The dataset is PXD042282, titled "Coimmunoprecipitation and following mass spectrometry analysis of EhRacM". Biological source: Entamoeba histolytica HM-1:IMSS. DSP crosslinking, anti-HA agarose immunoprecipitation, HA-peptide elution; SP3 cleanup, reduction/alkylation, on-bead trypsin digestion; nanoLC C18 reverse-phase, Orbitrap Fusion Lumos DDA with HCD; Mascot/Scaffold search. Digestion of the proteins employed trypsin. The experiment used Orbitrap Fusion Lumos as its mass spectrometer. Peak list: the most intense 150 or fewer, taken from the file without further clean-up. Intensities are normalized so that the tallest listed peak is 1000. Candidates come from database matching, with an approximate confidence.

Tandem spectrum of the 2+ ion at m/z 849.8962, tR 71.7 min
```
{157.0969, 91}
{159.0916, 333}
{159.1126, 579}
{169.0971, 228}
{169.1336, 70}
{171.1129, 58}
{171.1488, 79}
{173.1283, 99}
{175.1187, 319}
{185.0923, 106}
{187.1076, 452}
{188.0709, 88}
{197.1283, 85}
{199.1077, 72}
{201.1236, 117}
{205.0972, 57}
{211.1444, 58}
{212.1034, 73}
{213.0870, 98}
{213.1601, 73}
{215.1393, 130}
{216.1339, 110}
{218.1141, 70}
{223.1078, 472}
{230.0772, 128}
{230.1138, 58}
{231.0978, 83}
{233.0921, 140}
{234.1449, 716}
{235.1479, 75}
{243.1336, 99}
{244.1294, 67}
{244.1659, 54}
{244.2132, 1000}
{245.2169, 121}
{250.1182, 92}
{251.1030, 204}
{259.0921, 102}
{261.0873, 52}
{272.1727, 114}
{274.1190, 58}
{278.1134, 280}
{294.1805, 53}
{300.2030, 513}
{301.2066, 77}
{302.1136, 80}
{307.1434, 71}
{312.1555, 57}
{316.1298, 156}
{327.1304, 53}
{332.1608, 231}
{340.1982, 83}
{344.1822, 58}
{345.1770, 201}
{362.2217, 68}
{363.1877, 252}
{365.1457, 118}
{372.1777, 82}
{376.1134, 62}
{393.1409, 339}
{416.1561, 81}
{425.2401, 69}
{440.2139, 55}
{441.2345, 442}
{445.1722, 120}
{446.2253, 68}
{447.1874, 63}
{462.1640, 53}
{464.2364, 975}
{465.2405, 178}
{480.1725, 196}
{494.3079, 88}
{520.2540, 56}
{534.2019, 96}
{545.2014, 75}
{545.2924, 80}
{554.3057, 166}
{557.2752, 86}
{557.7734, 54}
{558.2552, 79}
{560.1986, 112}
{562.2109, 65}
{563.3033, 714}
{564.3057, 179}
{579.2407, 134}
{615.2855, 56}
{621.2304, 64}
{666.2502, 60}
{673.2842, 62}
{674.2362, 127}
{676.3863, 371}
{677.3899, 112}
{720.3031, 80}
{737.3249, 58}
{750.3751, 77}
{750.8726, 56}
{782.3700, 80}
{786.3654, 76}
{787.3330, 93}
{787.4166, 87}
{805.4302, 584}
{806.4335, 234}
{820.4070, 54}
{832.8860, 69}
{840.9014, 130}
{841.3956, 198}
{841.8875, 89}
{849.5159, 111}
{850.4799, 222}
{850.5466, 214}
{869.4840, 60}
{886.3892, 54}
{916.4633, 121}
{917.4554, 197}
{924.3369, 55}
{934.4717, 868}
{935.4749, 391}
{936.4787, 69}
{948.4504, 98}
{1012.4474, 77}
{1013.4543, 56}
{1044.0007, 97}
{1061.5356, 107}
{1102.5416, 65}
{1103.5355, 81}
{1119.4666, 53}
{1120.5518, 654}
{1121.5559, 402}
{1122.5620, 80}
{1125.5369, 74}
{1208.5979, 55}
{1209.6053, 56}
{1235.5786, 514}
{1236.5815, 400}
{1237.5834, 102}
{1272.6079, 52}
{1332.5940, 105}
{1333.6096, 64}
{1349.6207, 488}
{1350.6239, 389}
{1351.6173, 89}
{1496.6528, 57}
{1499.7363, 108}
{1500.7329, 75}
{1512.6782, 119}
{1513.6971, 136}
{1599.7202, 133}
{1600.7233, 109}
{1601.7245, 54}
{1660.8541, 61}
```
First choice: VSYNDWEEIVTESK - 0.99
PTMs: none
Theoretical neutral mass: 1697.7784 Da
Error: -0.4 ppm
Bond coverage: 11 of 13
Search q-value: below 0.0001
Source protein: AIG1-type G domain-containing protein (EHI_144390, C4MB60)
Taxon: Entamoeba histolytica
Observed mass: 1697.778 Da
Labelled peaks: 234.1449 is y2, 363.1877 is y3, 464.2364 is y4, 563.3033 is y5, 676.3863 is y6, 805.4302 is y7, 934.4717 is y8, 1120.5518 is y9, 1349.6207 is y11, 1512.6782 is y12, 1599.7202 is y13, 187.1076 is b2, 579.2407 is b5, 216.1339 is y2-18, 345.1770 is y3-18, 446.2253 is y4-18, 545.2924 is y5-18, 787.4166 is y7-18, 916.4633 is y8-18, 1102.5416 is y9-18, 1332.5940 is y11-17, 169.0971 is b2-18, 332.1608 is b3-18, 447.1874 is b4-17, 562.2109 is b5-17, 1119.4666 is b9-17, 159.1126 is a2, 173.1283 is int. VT-28, 201.1236 is int. VT, 213.0870 is int. TE-18, 213.1601 is int. IV, 215.1393 is int. EI-28, 223.1078 is int. SY-28, 230.0772 is int. ND, 231.0978 is int. TE, 233.0921 is int. SY-18, 243.1336 is int. EI, 250.1182 is int. YN-28, 251.1030 is int. SY, 259.0921 is int. EE, 274.1190 is int. DW-28, 278.1134 is int. YN, 302.1136 is int. DW, 316.1298 is int. WE, 365.1457 is int. SYN, 372.1777 is int. EEI, 393.1409 is int. YND, 416.1561 is int. NDW, 445.1722 is int. WEE, 480.1725 is int. SYND, 545.2014 is int. NDWE, 558.2552 is int. WEEI, 560.1986 is int. DWEE, 159.0916 is imm(W), 235.1479 is y2 13C, 465.2405 is y4 13C, 564.3057 is y5 13C, 677.3899 is y6 13C, 806.4335 is y7 13C, 935.4749 is y8 13C, 936.4787 is y8 13C2, 1103.5355 is y9-18 13C, 1121.5559 is y9 13C, 1122.5620 is y9 13C2, 1350.6239 is y11 13C, 1351.6173 is y11 13C2, 1600.7233 is y13 13C, 1601.7245 is y13 13C2